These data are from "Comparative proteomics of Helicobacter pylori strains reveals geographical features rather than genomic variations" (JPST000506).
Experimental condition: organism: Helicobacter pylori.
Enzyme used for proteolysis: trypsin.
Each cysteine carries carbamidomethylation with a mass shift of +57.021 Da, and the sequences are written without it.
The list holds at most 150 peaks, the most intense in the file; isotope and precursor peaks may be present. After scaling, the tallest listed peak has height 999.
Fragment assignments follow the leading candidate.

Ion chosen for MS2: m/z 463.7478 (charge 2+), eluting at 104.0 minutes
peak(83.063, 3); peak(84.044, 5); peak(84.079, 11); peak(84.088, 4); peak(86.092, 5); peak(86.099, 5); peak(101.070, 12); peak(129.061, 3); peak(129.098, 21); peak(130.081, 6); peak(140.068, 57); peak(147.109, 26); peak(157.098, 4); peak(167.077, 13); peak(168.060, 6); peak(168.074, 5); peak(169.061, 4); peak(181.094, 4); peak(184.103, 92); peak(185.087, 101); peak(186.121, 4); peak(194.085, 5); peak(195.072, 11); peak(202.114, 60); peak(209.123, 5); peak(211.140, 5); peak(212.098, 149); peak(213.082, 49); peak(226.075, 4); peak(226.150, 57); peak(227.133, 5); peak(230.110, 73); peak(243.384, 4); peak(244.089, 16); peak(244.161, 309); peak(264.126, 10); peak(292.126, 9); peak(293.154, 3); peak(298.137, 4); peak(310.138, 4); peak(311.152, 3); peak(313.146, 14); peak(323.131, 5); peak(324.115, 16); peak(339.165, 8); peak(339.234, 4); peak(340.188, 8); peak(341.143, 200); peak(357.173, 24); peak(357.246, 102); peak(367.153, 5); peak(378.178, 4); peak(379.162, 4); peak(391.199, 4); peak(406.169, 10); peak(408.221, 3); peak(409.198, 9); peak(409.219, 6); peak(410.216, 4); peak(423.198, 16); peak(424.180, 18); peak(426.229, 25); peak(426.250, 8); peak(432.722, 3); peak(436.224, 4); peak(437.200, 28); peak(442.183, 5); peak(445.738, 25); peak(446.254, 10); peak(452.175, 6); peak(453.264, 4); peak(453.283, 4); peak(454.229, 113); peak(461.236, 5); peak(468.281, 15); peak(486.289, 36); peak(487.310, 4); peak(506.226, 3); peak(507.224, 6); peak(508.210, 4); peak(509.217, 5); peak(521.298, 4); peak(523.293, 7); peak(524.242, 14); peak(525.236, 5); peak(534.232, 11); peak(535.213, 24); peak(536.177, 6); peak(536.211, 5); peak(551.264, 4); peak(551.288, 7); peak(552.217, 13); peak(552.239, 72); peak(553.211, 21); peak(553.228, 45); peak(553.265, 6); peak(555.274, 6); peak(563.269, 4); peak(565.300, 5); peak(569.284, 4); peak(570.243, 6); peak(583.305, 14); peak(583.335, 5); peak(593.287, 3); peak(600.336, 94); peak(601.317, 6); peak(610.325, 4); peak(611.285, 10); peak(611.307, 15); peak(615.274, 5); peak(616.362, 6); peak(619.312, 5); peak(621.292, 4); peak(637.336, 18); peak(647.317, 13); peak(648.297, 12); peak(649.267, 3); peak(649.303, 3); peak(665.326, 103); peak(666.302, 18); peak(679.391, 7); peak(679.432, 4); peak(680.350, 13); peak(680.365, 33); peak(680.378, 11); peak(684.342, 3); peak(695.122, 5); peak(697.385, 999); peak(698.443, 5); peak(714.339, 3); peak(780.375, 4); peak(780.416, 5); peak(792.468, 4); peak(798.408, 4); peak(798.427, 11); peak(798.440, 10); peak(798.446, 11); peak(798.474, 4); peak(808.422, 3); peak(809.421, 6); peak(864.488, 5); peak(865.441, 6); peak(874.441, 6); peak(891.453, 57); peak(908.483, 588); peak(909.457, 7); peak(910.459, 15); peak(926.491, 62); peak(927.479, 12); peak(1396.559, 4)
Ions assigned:
- 84.044: Imm-E-H2O
- 84.079: Imm-K-NH3
- 101.070: a(1)
- 147.109: y(1)
- 202.114: a(2)
- 212.098: b(2)-H2O
- 213.082: b(2)-NH3
- 227.133: y(2)-NH3
- 230.110: b(2)
- 244.089: int NE
- 244.161: y(2)
- 310.138: b(3)-NH3
- 313.146: int TPN
- 323.131: int PNE-H2O
- 339.165: int NEL-H2O
- 339.234: y(3)-H2O
- 340.188: y(6)-H2O++
- 341.143: int PNE
- 357.173: int NEL
- 357.246: y(3)
- 391.199: y(7)-NH3++
- 423.198: b(4)-H2O
- 424.180: b(4)-NH3
- 454.229: int PNEL
- 468.281: y(4)-H2O
- 486.289: y(4)
- 552.239: b(5)-H2O
- 553.228: b(5)-NH3
- 570.243: b(5)
- 583.305: y(5)-NH3
- 600.336: y(5)
- 665.326: b(6)-H2O
- 666.302: b(6)-NH3
- 680.365: y(6)-NH3
- 697.385: y(6)
- 780.375: b(7)
- 780.416: y(7)-H2O
- 798.427: y(7)
- 926.491: prec
Putative IDs:
* QTPNELPK | almost certain, 99%
PTMs: none | Elemental formula: C40H67N11O14 | Precursor error: -6.3 ppm | Explained intensity: 62% | Bonds covered: 7 of 7 | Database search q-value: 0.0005 | Protein: Protein-export membrane protein SecG (secG, O25847) | Species: Helicobacter pylori | Observed mass: 925.481 Da